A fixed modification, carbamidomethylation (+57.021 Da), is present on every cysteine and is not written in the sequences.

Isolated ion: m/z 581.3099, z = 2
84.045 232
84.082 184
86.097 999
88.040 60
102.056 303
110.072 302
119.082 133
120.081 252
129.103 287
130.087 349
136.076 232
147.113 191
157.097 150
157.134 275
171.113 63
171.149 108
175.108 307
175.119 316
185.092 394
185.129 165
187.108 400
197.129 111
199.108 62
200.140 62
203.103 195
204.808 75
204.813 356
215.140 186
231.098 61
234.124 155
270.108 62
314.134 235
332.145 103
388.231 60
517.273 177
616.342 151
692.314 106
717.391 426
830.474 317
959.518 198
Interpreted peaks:
y1+: 175.119
y3+: 388.231
y4+: 517.273
y5+: 616.342
y6+: 717.391
y7+: 830.474
y8+: 959.518
b2+: 203.103
b3+: 332.145
b2-H2O+: 185.092
b3-H2O+: 314.134
a2+: 175.108
internal-LT-H2O: 197.129
internal-LT: 215.140
internal-TE: 231.098
immonium E-H2O: 84.045
immonium L/I: 86.097
immonium E: 102.056
Candidates:
1. TTELTVENVR - secure
Formula: C48H84N14O19
Calculated monoisotopic mass: 1160.6037 Da
Bond coverage: 7 of 9
Measured neutral mass: 1160.605 Da
Order taken from the database: N8-V9

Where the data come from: The digest was prepared with trypsin. Instrument used: Q Exactive.